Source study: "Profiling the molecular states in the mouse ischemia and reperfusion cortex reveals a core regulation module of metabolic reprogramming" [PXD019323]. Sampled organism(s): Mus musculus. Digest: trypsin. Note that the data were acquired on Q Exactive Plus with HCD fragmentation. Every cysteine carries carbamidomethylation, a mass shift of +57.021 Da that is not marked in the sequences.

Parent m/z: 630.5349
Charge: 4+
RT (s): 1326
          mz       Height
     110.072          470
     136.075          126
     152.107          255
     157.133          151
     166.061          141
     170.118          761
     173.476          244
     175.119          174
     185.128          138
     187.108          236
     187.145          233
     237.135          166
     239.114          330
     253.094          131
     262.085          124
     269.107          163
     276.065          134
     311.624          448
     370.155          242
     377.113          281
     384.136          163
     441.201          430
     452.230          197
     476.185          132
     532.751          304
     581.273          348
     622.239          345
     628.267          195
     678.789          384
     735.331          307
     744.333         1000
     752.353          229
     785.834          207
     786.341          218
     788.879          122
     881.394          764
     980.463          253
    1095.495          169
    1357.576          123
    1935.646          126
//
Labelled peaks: y1 +R (175.119) | y3 +NY (452.230) | y4 +E (581.273) | y5 +Y (744.333) | y6 +H (881.394) | y6^2+ (441.201) | y7 +V (980.463) | y8 +D (1095.495) | y9^2+ +C (628.267) | y10^2+ +T (678.789) | y12^2+ +DV (785.834) | b2 +TH (239.114) | b3 +M (370.155) | b5 +HD (622.239) | b5^2+ (311.624) | b6 +L (735.331) | b8^2+ +K[hydroxyisobutyryl]D (532.751) | int VH (237.135) | int HD (253.094) | int TC (262.085) | int HM (269.107) | int CD (276.065) | int TCD (377.113) | int MHD (384.136) | int DVTC (476.185) | immonium H (110.072) | immonium Y (136.075) | y12^2+ isotope (786.341)
Candidate: THMHDLK[hydroxyisobutyryl]DVTCDVHYENYR
Match confidence: probable
Also possible: n/a
Formula: C107H159N31O36S2 | Monoisotopic mass: 2518.1005 Da | Intensity explained: 75% | Observed mass: 2518.110 Da | Order not fixed by the main ion series: T1-H2, H4-D5, N17-Y18